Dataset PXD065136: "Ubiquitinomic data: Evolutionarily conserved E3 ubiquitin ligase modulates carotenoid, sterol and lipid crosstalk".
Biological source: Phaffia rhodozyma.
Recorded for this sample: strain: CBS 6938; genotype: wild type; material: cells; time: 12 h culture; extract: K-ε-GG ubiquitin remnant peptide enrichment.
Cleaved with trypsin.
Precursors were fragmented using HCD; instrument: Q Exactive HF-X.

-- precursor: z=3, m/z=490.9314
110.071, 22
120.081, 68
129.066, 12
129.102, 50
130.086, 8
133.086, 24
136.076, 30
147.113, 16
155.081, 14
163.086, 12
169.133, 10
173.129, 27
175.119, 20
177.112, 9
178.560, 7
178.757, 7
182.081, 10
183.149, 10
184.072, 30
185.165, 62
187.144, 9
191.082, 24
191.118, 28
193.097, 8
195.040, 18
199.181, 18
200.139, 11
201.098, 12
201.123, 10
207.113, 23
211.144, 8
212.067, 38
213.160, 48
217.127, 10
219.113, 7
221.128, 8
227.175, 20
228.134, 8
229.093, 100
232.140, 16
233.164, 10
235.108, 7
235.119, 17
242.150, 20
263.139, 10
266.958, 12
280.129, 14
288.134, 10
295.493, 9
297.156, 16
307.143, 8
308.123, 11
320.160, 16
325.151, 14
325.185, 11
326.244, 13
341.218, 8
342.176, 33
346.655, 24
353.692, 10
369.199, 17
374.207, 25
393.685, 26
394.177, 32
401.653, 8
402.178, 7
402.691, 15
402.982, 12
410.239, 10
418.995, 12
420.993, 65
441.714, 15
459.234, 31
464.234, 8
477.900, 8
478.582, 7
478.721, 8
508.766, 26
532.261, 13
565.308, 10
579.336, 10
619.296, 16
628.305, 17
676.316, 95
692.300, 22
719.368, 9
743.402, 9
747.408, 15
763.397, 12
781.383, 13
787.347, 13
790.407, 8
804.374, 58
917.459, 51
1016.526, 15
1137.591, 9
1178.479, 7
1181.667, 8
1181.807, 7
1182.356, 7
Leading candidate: NNIIVLQGSYHGR, probability 99%
Modifications: none; Elemental formula: C64H103N21O19; Error: -1.0 ppm; Matched intensity: 39%; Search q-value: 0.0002; Protein match: Acetylornithine aminotransferase (A0A0F7SP53); Residues: 160-172; Order not shown by the fragments: none
Annotated peaks:
immonium H 110.071
immonium Y 136.076
y1 175.119
a2 201.098
b2-NH3 212.067
b2 229.093
y2 232.140
int. GSY 308.123
b3-NH3 325.151
int. IIV 326.244
int. NII 341.218
b3 342.176
y3 369.199
y7-H2O 2+ 393.685
y7-NH3 2+ 394.177
y7 2+ 402.691
y8 2+ 459.234
y9 2+ 508.766
y4 532.261
y10 2+ 565.308
y5 619.296
y6 676.316
y7-NH3 787.347
y7 804.374
y8 917.459
y9 1016.526